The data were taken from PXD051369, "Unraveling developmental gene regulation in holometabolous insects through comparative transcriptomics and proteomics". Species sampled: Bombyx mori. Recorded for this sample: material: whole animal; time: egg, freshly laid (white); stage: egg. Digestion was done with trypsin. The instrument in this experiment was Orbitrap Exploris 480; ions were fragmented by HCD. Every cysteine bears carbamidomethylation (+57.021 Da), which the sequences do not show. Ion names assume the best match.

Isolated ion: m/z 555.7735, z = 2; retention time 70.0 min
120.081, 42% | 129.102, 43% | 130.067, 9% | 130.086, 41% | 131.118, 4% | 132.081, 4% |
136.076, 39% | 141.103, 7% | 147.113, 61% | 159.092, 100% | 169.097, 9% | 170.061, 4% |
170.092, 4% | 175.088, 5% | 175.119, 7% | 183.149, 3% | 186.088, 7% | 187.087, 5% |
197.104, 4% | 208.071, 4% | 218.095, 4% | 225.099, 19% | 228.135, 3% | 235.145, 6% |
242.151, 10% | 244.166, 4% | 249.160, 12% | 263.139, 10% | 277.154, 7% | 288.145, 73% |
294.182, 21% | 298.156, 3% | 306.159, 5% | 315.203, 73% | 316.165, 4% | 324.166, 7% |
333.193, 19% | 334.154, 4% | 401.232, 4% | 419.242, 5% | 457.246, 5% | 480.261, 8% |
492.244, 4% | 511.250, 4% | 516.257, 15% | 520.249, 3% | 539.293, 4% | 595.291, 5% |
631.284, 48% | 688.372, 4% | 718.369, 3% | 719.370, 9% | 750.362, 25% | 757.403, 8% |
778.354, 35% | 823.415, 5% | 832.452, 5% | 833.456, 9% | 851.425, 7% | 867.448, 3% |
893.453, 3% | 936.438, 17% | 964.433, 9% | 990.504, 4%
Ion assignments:
m/z 147.113: y1
m/z 333.193: y2
m/z 480.261: y3
m/z 595.291: y4
m/z 306.159: b3
m/z 419.242: b4
m/z 516.257: b5
m/z 631.284: b6
m/z 778.354: b7
m/z 964.433: b8
m/z 129.102: y1-H2O
m/z 130.086: y1-NH3
m/z 316.165: y2-NH3
m/z 288.145: b3-H2O
m/z 401.232: b4-H2O
m/z 750.362: a7
m/z 936.438: a8
m/z 141.103: int. PA-CO
m/z 169.097: int. PA
m/z 334.154: int. FW
m/z 120.081: immonium F
m/z 159.092: immonium W
Matches:
1) HPALN[-17.0265]DFWK (75%)